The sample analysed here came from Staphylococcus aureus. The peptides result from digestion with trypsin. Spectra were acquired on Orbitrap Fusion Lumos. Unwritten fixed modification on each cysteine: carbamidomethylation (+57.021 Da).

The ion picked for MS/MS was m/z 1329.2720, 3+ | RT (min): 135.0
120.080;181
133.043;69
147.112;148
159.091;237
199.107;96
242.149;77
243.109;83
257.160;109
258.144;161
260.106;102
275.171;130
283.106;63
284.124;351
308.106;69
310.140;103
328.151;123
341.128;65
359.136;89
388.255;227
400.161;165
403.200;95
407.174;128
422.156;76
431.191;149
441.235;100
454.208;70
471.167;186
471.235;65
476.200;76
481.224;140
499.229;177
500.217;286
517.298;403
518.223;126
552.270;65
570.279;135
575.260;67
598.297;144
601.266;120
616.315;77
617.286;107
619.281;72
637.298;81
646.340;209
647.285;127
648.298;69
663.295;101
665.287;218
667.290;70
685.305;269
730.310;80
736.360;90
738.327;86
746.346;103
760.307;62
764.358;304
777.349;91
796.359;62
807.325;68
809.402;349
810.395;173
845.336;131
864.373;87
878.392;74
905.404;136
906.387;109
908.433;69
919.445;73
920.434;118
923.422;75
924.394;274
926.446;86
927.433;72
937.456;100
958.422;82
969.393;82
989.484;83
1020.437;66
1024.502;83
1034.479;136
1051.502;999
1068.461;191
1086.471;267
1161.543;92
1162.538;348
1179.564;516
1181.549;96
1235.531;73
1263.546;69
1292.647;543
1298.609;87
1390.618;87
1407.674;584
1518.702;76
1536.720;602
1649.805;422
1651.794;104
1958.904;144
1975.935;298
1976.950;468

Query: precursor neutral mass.
It comes to 3984.794 Da, via (m/z − 1.00728) × 3.

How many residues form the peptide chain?
Peptide length = 33 residues.

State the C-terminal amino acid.
Lysine (K)

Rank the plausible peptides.
GSWSVVCFYPADFSFVCPTELEDLQNQYEELQK
How sure: 99%
Other candidates: -

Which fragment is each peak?
1051.502 (y8), 1536.720 (y12), 1407.674 (y11), 1292.647 (y10), 1179.564 (y9), 1976.950 (y16), 1649.805 (y13), 517.298 (y4), 284.124 (internal-PAD), 809.402 (y6), 1162.538 (y9-NH3), 685.305 (internal-PTELED), 1086.471 (b9), 159.091 (Imm-W), 388.255 (y3), 646.340 (y5), 1068.461 (b9-H2O), 471.167 (internal-CFY), 120.080 (Imm-F), 499.229 (b5-H2O), 400.161 (b4-H2O), 258.144 (y2-NH3), 431.191 (internal-PADF), 147.112 (y1), 598.297 (b6-H2O), 905.404 (b8-H2O), 1034.479 (y8-NH3), 570.279 (internal-PTELE), 275.171 (y2), 407.174 (internal-VCF), 518.223 (internal-PADFS), 328.151 (internal-PTE), 920.434 (y7-NH3), 257.160 (y2-H2O), 310.140 (internal-PTE-H2O), 260.106 (internal-VC), 937.456 (y7), 441.235 (internal-PTEL), 199.107 (internal-PT), 1161.543 (y9-H2O), 359.136 (internal-CPT), 243.109 (internal-QN), 616.315 (b6), 242.149 (internal-LQ), 422.156 (internal-YEE), 1518.702 (y12-H2O), 919.445 (y7-H2O), 133.043 (Imm-C(cam)), 308.106 (internal-CF), 341.128 (internal-CPT-H2O)

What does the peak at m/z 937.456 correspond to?
For m/z 937.456, the assignment is y7: the last 7 residues (QYEELQK), charge 1+.